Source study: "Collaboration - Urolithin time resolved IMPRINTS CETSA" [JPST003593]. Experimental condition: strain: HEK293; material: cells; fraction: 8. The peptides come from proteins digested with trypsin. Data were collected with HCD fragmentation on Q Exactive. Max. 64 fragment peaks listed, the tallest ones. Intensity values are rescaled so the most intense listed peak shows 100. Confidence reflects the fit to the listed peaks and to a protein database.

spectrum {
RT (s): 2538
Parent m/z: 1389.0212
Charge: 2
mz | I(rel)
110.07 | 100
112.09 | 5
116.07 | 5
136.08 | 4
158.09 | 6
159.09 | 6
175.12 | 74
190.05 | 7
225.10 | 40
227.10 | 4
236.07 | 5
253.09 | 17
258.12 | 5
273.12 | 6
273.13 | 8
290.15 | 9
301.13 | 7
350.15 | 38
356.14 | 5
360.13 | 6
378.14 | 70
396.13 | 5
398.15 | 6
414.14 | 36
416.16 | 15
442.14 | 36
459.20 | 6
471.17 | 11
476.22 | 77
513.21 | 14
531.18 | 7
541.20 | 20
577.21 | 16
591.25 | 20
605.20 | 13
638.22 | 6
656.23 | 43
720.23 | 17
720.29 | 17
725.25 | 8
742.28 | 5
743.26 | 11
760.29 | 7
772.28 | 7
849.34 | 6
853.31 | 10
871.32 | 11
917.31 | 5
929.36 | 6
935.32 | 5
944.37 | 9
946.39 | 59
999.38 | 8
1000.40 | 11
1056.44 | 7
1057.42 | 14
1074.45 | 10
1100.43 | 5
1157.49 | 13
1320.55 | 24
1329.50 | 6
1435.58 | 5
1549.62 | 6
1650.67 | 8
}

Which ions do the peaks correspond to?
immonium H = 110.07, immonium R-NH3 = 112.09, immonium Y = 136.08, y1-NH3 = 158.09, immonium W = 159.09, y1 = 175.12, b1 = 190.05, int DH-CO = 225.10, int PE = 227.10, int DH = 253.09, y2-NH3 = 273.12, int HY-CO = 273.13, y2 = 290.15, int HY = 301.13, int PEE = 356.14, b3-CH4SO = 378.14, a3 = 414.14, int DHY = 416.16, b3 = 442.14, y3-NH3 = 459.20, int PEED = 471.17, y3 = 476.22, int DHYD = 531.18, b4-CH4SO = 541.20, a4 = 577.21, y4 = 591.25, b4 = 605.20, b5-CH4SO = 656.23, b5 = 720.23, y5 = 720.29, b6-CH4SO = 743.26, int PEEDWD = 772.28, y6 = 849.34, b7-CH4SO = 871.32, b7-H2O = 917.31, y7-NH3 = 929.36, b7 = 935.32, y7 = 946.39, b8-CH4SO = 999.38, y8-H2O = 1056.44, y8-NH3 = 1057.42, y8 = 1074.45, b9-CH4SO = 1100.43, y9-CH4SO = 1157.49, y10-CH4SO = 1320.55, b11-CH4SO = 1329.50, y11-CH4SO = 1435.58, y12-CH4SO = 1549.62, y13-CH4SO = 1650.67

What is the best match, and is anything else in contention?
(ac)-M(ox)DHYDSQQTNDYM(ox)QPEEDWDR, probability 99%

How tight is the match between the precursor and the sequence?
The theoretical m/z is 1389.0218, which gives an error of -0.4 ppm.